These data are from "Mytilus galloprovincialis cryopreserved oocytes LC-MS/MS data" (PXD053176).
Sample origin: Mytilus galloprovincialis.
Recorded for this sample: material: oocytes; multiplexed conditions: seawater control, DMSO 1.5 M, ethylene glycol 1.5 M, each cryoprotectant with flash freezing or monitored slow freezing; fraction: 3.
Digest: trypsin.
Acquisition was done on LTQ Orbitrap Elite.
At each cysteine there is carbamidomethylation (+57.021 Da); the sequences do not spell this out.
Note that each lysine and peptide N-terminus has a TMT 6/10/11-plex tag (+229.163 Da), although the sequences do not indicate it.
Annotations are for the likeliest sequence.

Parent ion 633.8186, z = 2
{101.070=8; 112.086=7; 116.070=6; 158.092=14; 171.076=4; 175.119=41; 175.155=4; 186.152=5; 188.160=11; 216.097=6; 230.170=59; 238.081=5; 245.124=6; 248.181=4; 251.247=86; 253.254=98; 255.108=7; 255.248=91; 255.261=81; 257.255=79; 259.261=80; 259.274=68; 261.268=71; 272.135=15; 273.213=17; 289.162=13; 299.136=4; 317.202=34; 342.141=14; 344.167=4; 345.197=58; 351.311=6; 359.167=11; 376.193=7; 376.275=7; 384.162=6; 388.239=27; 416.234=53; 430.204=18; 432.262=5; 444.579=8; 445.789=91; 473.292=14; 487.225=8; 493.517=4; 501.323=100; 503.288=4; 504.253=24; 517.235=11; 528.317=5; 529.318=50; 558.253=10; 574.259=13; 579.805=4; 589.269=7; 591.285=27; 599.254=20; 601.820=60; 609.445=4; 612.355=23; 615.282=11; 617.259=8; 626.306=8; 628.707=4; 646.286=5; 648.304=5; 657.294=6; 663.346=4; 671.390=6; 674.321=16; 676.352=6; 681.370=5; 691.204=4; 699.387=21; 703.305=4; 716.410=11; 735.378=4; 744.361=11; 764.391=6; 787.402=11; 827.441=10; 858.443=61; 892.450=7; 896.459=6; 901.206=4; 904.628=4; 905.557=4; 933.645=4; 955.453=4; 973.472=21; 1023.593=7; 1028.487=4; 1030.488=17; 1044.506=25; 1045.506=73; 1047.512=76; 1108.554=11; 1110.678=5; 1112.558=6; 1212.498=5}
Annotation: y1 +R = 175.119, y2 +N = 289.162, y3 +S = 376.193, y4 +Q = 504.253, y5 +S = 591.285, b1 +D = 345.197, b2 +A = 416.234, b3 +I = 529.318, b4 +M[Oxidation] = 676.352, y1-NH3 = 158.092, y2-NH3 = 272.135, y3-NH3 = 359.167, y4-NH3 = 487.225, y5-NH3 = 574.259, y6-CH4SO = 674.321, y7-CH4SO = 787.402, y8-CH4SO = 858.443, b4-CH4SO = 612.355, b5-CH4SO = 699.387, b6-CH4SO = 827.441, a1 = 317.202, a2 = 388.239, a3 = 501.323, precursor-CH4SO^2 = 601.820, imm(Q) = 101.070, imm(R-NH3) = 112.086, cleaved tag = 230.170
Leading candidate: DAIM[Oxidation]SQSNR, very strong, 99%
Chemical formula: C47[13C]4H88N15[15N]O19S; Calculated monoisotopic mass: 1265.6237 Da; Mass error: -0.8 ppm; Cleavages seen: 8 of 8; Source protein: CD109 antigen (MGAL_10B063223, A0A8B6BTN2); Precursor neutral mass: 1265.623 Da